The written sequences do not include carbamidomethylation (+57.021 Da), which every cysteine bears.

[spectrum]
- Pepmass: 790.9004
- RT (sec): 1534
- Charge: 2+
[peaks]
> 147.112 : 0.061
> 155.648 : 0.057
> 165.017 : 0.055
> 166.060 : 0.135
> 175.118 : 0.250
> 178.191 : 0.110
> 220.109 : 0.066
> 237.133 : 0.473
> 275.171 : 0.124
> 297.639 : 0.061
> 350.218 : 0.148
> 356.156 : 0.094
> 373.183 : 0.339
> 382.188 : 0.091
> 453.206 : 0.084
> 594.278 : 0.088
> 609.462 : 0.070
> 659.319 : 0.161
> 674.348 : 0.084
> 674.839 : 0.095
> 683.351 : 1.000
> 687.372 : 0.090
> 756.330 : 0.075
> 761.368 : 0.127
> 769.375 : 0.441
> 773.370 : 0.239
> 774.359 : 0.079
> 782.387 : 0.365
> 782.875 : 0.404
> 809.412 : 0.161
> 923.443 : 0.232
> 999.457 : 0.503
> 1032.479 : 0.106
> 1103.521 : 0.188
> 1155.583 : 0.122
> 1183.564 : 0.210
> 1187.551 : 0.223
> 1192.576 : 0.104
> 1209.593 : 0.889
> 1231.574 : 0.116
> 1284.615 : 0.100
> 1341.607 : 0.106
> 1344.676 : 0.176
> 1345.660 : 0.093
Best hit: VHIQAGQCGNQIGAK, probability 0.50 / VHLQAGQCGNQIGAK, probability 0.50
The sequence fits with Ile and with Leu.
Measured neutral mass: 1579.786 Da
Fragment assignments for the first candidate: 147.112 (y1), 237.133 (b2), 275.171 (y3), 350.218 (b3), 687.372 (y7), 782.387 (precursor-NH3^2), 1032.479 (y10), 1103.521 (y11), 1231.574 (y12), 1344.676 (y13), 1345.660 (b13-H2O)

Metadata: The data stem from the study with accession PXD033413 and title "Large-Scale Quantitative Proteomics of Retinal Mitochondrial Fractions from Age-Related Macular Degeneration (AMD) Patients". Organism of origin: Homo sapiens. Conditions of this sample: material: retinal pigment epithelium, organelle-enriched fraction; clinical group: early AMD (Minnesota Grading System stage 2). The proteins were cleaved with trypsin. For these measurements the instrument was Orbitrap Fusion Lumos.